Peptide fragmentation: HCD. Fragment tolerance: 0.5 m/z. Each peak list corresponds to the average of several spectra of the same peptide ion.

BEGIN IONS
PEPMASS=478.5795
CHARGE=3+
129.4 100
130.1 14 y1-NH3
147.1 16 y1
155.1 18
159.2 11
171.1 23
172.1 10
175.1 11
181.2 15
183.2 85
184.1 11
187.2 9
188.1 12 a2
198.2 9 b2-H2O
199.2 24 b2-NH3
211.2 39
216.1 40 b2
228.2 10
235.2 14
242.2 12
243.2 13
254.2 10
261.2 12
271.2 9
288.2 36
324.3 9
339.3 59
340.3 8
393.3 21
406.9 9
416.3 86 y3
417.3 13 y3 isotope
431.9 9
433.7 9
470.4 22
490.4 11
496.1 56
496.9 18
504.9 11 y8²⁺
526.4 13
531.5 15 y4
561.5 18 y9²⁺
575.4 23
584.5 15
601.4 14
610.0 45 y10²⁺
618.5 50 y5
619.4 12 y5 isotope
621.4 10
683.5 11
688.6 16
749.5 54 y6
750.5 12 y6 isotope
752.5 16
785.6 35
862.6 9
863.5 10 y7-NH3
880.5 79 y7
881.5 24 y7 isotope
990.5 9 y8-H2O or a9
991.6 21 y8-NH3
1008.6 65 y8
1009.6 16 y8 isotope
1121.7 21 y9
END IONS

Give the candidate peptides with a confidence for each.
TNPLQMMSDLRK - firm, 99%

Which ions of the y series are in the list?
y1, y3, y4, y5, y6, y7, y8, y9 and y10.

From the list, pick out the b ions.
b2.

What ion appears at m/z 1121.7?
At m/z 1121.7 the ion is y9, which denotes the last 9 residues (LQMMSDLRK), charge 1+.